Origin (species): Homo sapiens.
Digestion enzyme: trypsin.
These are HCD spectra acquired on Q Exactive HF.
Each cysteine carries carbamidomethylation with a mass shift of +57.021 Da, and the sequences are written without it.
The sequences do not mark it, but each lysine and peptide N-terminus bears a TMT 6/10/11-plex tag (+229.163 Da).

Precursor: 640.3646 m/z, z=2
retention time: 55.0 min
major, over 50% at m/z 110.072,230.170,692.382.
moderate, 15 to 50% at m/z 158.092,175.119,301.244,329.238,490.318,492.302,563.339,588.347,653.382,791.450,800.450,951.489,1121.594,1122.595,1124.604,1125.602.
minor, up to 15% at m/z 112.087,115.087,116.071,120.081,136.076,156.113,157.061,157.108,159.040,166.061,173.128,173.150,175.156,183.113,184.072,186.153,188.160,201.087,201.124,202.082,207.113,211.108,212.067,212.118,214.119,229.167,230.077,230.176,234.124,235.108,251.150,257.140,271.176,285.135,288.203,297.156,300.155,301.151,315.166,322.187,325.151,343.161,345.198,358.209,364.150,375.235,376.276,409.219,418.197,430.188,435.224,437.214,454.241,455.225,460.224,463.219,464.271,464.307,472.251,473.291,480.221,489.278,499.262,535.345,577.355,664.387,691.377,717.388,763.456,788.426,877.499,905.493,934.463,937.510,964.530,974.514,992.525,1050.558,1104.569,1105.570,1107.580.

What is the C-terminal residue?
R (arginine).

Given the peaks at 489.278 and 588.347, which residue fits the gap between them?
Peak-to-peak difference 99.069; matches valine (V), residue mass 99.068.

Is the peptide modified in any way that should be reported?
No, there is none to report.

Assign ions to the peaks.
[(175.119, "y1"), (288.203, "y2"), (375.235, "y3"), (489.278, "y4"), (588.347, "y5"), (717.388, "y6"), (788.426, "y7"), (951.489, "y8"), (329.238, "b1"), (492.302, "b2"), (563.339, "b3"), (692.382, "b4"), (791.450, "b5"), (905.493, "b6"), (992.525, "b7"), (157.108, "y1-H2O"), (158.092, "y1-NH3"), (271.176, "y2-NH3"), (358.209, "y3-NH3"), (472.251, "y4-NH3"), (934.463, "y8-NH3"), (974.514, "b7-H2O"), (301.244, "a1"), (464.307, "a2"), (535.345, "a3"), (664.387, "a4"), (763.456, "a5"), (877.499, "a6"), (964.530, "a7"), (297.156, "internal NSL-H2O"), (300.155, "internal AEV"), (301.151, "internal VNS"), (315.166, "internal NSL"), (325.151, "internal EVN-H2O"), (343.161, "internal EVN"), (364.150, "internal YAE"), (463.219, "internal YAEV"), (112.087, "imm(R-NH3)"), (136.076, "imm(Y)"), (230.170, "tag ion")]

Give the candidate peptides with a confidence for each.
VYAEVNSLR
Chance of being right: 0.99

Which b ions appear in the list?
b1, b2, b3, b4, b5, b6 and b7.